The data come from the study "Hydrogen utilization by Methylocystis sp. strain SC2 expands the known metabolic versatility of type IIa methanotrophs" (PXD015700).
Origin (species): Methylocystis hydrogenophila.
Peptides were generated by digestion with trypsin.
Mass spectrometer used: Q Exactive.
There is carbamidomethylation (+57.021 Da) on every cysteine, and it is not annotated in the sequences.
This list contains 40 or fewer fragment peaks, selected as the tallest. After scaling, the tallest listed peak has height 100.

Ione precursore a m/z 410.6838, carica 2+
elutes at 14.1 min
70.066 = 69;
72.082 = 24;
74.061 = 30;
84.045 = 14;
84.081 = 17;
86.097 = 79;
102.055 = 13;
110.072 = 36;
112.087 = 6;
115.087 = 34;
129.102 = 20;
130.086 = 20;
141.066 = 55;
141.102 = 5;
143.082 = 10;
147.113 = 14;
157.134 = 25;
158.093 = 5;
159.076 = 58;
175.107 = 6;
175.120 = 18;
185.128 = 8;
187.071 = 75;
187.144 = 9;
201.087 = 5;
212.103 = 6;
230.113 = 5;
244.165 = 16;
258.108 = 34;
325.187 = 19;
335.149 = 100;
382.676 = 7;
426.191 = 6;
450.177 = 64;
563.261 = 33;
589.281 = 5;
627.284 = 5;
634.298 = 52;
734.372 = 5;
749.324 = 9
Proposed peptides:
- ADAIDCR (prob. 0.99)
Mods: only the fixed ones
Molecular formula: C31H53N11O13S
Calculated mass: 819.3545 Da
Error: -1.8 ppm
Backbone bonds with an ion: 6 of 6
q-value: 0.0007
Observed mass: 819.353 Da
Matched peaks: y1 = 175.120 | y2 = 335.149 | y3 = 450.177 | y4 = 563.261 | y5 = 634.298 | y6 = 749.324 | b2 = 187.071 | b3 = 258.108 | y1-NH3 = 158.093 | a2 = 159.076 | a3 = 230.113 | internal AI-CO = 157.134 | internal AI = 185.128 | imm(L/I) = 86.097 | imm(R-NH3) = 112.087